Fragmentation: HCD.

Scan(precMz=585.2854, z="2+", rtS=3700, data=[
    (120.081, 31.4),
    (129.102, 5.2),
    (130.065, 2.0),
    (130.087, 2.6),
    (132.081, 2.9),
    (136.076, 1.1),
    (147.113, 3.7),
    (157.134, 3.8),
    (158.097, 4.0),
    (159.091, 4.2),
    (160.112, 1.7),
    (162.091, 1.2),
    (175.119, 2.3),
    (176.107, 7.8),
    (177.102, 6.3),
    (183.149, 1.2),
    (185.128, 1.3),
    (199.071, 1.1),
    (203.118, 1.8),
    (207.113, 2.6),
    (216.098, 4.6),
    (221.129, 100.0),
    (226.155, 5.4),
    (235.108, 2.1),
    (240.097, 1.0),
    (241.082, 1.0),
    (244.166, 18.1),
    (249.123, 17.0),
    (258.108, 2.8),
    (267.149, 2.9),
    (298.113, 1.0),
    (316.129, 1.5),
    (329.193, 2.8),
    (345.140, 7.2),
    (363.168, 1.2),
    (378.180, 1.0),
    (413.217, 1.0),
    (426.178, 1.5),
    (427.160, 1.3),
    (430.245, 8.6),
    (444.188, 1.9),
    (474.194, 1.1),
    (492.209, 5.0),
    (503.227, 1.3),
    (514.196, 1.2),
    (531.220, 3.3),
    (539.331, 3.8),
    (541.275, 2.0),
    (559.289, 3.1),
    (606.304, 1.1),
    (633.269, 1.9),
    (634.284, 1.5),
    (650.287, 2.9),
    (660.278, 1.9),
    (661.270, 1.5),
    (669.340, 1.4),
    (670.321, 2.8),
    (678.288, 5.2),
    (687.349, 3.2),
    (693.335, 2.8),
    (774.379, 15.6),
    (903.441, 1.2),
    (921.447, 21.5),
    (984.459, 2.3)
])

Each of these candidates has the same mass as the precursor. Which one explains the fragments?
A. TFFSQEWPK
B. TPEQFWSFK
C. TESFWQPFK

TFFSQEWPK, labeled A.

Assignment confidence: 99%
Peak labels:
147.113	y1
244.166	y2
430.245	y3
559.289	y4
687.349	y5
774.379	y6
921.447	y7
249.123	b2
129.102	y1-H2O
130.087	y1-NH3
226.155	y2-H2O
413.217	y3-NH3
541.275	y4-H2O
669.340	y5-H2O
670.321	y5-NH3
903.441	y7-H2O
378.180	b3-H2O
221.129	a2
207.113	FS-CO internal
216.098	SQ internal
235.108	FS internal
240.097	QE-H2O internal
258.108	QE internal
316.129	EW internal
345.140	SQE internal
363.168	FSQ internal
426.178	QEW-H2O internal
444.188	QEW internal
492.209	FSQE internal
531.220	SQEW internal
120.081	imm(F)
159.091	imm(W)